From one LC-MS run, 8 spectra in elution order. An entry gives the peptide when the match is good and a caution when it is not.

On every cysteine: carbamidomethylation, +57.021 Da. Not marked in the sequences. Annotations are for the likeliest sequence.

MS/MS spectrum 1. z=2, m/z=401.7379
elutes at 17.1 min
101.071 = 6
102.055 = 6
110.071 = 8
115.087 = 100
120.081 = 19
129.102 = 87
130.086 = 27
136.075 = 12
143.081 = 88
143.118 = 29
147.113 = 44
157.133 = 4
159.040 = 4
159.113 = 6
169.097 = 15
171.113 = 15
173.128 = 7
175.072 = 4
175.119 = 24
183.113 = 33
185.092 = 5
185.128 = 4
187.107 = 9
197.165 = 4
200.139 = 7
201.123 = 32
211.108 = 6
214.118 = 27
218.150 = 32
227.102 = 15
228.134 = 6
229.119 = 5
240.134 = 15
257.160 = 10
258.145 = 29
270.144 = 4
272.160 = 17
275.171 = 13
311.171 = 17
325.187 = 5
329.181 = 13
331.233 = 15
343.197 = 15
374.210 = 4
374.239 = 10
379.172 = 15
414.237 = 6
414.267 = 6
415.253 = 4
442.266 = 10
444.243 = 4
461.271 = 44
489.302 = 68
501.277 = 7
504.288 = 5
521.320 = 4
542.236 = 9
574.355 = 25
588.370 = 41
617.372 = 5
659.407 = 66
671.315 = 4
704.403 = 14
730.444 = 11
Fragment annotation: 147.113 is y1 +K | 275.171 is y2 +Q | 374.239 is y3 +V | 461.271 is y4 +S | 574.355 is y5 +L | 229.119 is b2 +EV | 129.102 is y1-H2O | 130.086 is y1-NH3 | 257.160 is y2-H2O | 258.145 is y2-NH3 | 444.243 is y4-NH3 | 211.108 is b2-H2O | 102.055 is a1 | 201.123 is a2 | 101.071 is imm Q
Assignment: EVLSVQK
Probability: 0.90
Intensity explained: 29%

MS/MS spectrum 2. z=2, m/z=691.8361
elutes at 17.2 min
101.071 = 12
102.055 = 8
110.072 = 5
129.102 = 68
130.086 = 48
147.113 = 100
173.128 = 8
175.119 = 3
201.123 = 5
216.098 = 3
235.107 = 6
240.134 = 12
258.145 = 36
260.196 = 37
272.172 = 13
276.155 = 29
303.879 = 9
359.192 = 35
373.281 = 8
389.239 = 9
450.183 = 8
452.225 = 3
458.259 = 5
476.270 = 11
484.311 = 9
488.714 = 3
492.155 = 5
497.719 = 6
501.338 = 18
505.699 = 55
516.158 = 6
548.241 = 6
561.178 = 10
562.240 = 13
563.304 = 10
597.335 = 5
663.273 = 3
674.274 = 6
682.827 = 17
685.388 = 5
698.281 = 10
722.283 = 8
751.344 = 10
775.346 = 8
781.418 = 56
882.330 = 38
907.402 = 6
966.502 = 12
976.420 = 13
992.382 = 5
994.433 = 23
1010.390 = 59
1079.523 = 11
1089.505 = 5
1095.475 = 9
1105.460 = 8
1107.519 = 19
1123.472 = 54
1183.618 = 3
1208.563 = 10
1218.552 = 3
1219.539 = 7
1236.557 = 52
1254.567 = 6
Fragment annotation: 147.113 is y1 +K | 276.155 is y2 +E | 1254.567 is y10 | 258.145 is b2 +KE | 751.344 is b6 | 1107.519 is b9 +LEN | 1236.557 is b10 +E | 129.102 is y1-H2O | 130.086 is y1-NH3 | 240.134 is b2-H2O | 1089.505 is b9-H2O | 1218.552 is b10-H2O | 1219.539 is b10-NH3 | 1079.523 is a9 | 1208.563 is a10 | 682.827 is precursor-H2O^2 | 101.071 is imm Q | 102.055 is imm E
Assignment: KEAQYMLENEK
Probability: 0.50

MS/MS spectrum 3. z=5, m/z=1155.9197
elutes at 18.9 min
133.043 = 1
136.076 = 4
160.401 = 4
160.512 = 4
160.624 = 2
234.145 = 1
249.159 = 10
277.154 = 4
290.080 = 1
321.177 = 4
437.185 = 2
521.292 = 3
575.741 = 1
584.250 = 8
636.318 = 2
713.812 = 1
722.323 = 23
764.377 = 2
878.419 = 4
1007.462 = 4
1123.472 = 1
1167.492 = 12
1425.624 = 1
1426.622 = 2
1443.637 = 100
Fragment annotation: -
Assignment: no confident match

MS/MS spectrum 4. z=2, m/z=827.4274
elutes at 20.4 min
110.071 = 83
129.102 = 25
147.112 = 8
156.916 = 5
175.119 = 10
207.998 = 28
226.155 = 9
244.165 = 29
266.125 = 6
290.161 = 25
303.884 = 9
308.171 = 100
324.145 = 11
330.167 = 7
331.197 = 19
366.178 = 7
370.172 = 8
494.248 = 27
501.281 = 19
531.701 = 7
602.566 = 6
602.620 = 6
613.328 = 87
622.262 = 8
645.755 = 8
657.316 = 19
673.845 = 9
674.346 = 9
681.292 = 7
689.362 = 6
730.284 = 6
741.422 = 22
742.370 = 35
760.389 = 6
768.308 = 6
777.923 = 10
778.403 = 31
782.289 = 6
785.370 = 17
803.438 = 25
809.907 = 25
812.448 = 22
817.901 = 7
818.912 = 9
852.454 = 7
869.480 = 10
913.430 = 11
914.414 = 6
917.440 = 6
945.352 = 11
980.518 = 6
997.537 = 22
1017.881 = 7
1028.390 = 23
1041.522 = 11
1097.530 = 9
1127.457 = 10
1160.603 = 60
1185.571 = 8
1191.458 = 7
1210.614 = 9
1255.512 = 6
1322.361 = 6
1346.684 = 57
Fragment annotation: -
Assignment: no confident match

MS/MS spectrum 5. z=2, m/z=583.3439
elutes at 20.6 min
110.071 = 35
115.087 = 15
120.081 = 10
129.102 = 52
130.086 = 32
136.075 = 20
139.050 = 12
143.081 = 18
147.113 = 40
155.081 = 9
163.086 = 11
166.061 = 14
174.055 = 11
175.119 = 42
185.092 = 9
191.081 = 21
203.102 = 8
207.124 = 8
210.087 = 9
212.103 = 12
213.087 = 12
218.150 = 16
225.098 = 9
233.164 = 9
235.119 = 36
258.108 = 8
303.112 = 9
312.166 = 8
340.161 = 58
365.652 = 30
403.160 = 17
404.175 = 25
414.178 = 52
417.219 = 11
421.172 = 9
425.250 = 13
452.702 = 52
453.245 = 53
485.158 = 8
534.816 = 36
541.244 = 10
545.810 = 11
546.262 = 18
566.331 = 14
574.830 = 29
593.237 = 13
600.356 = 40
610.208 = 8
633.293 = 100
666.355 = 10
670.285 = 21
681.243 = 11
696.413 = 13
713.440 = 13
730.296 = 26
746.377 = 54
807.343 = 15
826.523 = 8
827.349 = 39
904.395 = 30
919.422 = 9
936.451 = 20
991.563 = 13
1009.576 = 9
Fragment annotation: -
Assignment: none found

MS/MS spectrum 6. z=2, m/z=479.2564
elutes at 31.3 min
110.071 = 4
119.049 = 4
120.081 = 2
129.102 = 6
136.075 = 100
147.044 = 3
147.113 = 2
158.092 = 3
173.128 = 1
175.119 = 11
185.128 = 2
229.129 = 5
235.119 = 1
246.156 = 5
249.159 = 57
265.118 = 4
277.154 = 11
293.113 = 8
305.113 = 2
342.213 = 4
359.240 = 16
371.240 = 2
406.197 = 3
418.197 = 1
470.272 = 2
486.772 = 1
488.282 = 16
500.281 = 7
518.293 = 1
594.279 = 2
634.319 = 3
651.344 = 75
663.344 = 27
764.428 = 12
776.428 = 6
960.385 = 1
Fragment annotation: -
Assignment: no reliable match

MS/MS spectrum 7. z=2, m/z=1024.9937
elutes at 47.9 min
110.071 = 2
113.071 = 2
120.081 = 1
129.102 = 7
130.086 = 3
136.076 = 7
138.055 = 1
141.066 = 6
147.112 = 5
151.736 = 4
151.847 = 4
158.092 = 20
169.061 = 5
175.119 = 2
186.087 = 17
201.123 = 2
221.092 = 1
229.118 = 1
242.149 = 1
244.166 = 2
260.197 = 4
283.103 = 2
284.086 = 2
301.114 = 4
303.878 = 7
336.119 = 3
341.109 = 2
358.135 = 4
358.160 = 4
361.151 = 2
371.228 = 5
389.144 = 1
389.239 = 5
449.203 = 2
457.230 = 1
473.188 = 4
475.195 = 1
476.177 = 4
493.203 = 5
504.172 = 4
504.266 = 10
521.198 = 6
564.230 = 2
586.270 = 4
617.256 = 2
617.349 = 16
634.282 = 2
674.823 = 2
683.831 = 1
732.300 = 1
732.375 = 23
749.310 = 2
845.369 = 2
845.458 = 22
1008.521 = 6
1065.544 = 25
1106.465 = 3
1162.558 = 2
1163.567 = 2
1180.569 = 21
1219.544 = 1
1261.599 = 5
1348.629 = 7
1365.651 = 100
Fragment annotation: -
Assignment: not identified

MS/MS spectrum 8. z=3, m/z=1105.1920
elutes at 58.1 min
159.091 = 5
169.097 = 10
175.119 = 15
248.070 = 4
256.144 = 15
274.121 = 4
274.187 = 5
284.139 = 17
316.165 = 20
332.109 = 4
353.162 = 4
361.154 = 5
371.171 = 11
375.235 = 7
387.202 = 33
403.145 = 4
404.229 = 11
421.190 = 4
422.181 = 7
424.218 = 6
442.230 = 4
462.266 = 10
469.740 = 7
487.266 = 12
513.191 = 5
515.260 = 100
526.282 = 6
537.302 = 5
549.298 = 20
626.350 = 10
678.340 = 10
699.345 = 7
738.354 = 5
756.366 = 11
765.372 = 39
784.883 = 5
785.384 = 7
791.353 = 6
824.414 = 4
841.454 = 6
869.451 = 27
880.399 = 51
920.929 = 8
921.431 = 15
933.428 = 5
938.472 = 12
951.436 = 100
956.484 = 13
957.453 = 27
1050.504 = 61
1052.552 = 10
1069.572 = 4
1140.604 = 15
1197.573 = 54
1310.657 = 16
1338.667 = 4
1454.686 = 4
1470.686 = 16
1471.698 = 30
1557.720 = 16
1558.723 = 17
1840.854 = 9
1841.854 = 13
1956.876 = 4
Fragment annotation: -
Assignment: unknown

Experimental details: Origin (species): Homo sapiens. Experimental condition: material: right atrium biopsy; clinical group: mitral valve regurgitation; fraction: 4. The sample was digested using trypsin. Fragment spectra were generated by HCD and measured on Q Exactive.